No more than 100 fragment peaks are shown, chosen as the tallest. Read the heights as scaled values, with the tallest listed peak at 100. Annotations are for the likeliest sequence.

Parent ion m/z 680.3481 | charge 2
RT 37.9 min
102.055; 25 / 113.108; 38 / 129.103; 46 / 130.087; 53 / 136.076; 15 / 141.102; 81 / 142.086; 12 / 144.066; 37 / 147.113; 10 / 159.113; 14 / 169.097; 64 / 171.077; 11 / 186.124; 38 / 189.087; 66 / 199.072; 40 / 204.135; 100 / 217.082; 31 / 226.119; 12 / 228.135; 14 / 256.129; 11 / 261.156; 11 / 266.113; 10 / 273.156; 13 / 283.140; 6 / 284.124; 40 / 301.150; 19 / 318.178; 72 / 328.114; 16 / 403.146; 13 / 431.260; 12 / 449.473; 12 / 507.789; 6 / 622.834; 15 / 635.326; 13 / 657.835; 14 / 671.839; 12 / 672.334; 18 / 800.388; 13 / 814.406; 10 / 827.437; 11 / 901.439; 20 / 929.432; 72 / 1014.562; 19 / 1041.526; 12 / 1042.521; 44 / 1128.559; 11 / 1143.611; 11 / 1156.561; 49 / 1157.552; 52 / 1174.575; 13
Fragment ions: -
Assignment: not identified

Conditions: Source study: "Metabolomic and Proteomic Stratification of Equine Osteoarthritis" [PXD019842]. Species of origin: Equus caballus. Sample conditions: material: synovial fluid; extract: ProteoMiner depleted. The protein sample was treated with trypsin for digestion. The spectra were recorded on Q Exactive.